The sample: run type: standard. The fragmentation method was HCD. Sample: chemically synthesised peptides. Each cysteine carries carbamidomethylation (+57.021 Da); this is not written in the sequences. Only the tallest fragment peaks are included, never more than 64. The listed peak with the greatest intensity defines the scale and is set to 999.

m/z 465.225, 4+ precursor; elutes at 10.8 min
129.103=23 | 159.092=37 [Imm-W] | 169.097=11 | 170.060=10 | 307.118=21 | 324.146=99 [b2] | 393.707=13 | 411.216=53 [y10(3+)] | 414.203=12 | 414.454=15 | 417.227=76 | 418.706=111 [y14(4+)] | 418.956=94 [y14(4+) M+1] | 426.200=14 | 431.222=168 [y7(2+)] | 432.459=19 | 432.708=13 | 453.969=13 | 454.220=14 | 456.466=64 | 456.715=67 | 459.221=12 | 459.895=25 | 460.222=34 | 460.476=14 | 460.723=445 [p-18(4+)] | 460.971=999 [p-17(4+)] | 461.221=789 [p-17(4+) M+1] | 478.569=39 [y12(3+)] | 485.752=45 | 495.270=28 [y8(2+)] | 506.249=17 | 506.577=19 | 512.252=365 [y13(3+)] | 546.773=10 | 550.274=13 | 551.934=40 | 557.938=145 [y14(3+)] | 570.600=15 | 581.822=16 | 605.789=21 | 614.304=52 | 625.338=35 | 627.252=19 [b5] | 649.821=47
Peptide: WHTSDNQKPVSRCSR - high, 90%
PTMs: only the fixed ones | Theoretical neutral mass: 1856.8700 Da | Matched intensity: 81% | Backbone bonds with an ion: 6 of 14 | Precursor neutral mass: 1856.871 Da